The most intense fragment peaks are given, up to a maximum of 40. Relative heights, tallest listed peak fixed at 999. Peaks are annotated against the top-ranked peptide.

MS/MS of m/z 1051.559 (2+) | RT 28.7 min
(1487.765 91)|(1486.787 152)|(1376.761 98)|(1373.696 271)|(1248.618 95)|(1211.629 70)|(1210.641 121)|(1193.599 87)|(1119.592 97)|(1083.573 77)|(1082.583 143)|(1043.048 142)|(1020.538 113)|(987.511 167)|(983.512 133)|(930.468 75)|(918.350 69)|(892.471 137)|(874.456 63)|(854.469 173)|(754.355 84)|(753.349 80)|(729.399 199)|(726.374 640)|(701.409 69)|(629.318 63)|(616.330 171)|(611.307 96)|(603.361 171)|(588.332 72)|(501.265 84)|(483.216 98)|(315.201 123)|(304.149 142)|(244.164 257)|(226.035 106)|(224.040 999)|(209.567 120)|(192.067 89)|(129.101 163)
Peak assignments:
  244.164 y2
  315.201 y3
  501.265 y5
  629.318 y7
  726.374 y8
  854.469 y9
  983.512 y10
  1082.583 y11
  1210.641 y12
  1373.696 y13
  1486.787 y14
  987.511 y19²⁺
  616.330 b6
  892.471 b8
  1020.538 b9
  1119.592 b10
  129.101 y1-H2O
  611.307 y7-H2O
  1193.599 y12-NH3
  874.456 b8-H2O
  588.332 a6
  1043.048 precursor-NH3²⁺
  483.216 int(PGAGEA)
Candidates:
1. KTESGLLYQVEKPGAGEAPK | 99%
Theoretical neutral mass: 2101.1055 Da | Intensity explained: 58% | Residues the ladder does not order: T2-L6, G14-A15, G16-E17, P19-K20

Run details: Protein cleavage by trypsin. Which instrument? Q Exactive HF.